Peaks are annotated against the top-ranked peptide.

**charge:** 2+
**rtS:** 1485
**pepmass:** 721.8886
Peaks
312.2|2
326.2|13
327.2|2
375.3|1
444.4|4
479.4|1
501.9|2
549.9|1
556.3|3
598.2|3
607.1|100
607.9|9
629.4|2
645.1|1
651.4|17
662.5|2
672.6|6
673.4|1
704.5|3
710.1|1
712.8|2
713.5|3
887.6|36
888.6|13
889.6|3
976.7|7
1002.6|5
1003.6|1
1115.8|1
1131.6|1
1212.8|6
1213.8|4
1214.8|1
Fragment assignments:
y8++: 444.4
b5: 556.3
y11++: 607.1
y12++: 672.6
y8: 887.6
y8 13C: 888.6
y9: 1002.6
y9 13C: 1003.6
y11: 1212.8
y11 13C: 1213.8
Candidate: VMPLDPKTGEVTR (0.99)
Mods: none
Monoisotopic mass: 1441.7599 Da
Matched intensity: 69%
Bond coverage: 4 of 12
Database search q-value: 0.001
Protein match: Large ribosomal subunit protein uL24 (rplX, P0CI78)
Position in protein: 68-80
Protein's organism: Bacillus subtilis
Observed mass: 1441.763 Da
Cleavage: one end was not made by the enzyme
Stretches of unproven order: P3-L4, P6-R13

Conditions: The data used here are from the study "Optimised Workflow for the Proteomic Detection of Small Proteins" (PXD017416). Sampled organism(s): Bacillus subtilis subsp. subtilis str. 168. The peptides come from proteins digested with trypsin. Dissociation method: CID. Fragment masses are of low resolution, good to about 0.5 m/z.